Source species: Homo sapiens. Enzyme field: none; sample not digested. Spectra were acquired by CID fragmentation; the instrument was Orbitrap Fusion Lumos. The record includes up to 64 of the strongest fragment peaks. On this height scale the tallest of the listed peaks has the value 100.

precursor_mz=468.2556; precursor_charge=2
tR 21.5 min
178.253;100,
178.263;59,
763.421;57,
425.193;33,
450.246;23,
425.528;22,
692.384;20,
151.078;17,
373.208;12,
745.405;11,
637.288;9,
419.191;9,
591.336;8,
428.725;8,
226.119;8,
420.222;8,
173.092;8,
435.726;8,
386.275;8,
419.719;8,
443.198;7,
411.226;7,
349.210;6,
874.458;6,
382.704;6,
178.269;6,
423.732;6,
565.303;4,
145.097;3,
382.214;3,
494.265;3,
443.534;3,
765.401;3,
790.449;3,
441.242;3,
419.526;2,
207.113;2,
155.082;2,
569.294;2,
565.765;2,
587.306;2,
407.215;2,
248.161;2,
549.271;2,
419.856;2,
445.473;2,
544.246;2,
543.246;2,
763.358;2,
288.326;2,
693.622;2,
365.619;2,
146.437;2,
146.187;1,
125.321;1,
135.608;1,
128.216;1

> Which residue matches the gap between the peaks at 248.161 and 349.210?
A difference of 101.049 is observed; it matches threonine (T), residue mass 101.048.

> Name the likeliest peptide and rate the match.
ATATELTTK (firm, 99%)

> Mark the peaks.
248.161 y(2) | 349.210 y(3) | 591.336 y(5) | 692.384 y(6) | 763.421 y(7) | 382.214 y(7)++ | 173.092 b(2) | 587.306 b(6) | 745.405 y(7)-H2O | 373.208 y(7)-H2O++ | 423.732 y(8)-H2O++ | 155.082 b(2)-H2O | 226.119 b(3)-H2O | 569.294 b(6)-H2O | 145.097 a(2)